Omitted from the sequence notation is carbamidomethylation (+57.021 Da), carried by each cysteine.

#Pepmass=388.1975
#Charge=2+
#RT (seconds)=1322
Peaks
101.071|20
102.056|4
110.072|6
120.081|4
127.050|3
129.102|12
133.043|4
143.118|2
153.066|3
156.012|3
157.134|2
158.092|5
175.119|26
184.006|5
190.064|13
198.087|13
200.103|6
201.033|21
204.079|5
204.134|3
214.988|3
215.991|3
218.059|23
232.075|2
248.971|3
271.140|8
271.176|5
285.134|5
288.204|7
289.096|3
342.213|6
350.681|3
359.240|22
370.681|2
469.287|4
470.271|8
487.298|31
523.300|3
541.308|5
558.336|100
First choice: GCAQALR - 99%
Elemental formula: C30H54N12O10S
Precursor mass error: -0.3 ppm
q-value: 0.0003
Protein match: Adenosylhomocysteinase (AHCY, P23526)
Residues: 227-233
Species: Homo sapiens
Measured neutral mass: 774.380 Da
Residues whose order the peaks leave open: G1-C2
Peak assignments: 558.336 is y5 | 487.298 is y4 | 175.119 is y1 | 218.059 is b2 | 359.240 is y3 | 101.071 is Imm-Q | 190.064 is a2 | 271.140 is AQA internal | 470.271 is y4-NH3 | 288.204 is y2 | 200.103 is AQ internal | 342.213 is y3-NH3 | 541.308 is y5-NH3 | 204.079 is CA-CO internal | 271.176 is y2-NH3 | 158.092 is y1-NH3 | 469.287 is y4-H2O | 133.043 is Imm-C(cam) | 289.096 is b3 | 232.075 is CA internal

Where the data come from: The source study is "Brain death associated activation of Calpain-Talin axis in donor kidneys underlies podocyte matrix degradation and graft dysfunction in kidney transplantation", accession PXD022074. Derived from Homo sapiens. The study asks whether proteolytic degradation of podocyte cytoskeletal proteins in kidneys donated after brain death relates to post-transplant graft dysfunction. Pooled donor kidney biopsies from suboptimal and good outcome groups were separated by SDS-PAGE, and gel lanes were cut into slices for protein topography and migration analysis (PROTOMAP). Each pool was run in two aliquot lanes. Sample conditions: run type: fraction series; material: kidney cortex biopsy, pooled; fraction: gel slice 14. Proteins were proteolysed with trypsin. The peptides were measured on Q Exactive HF.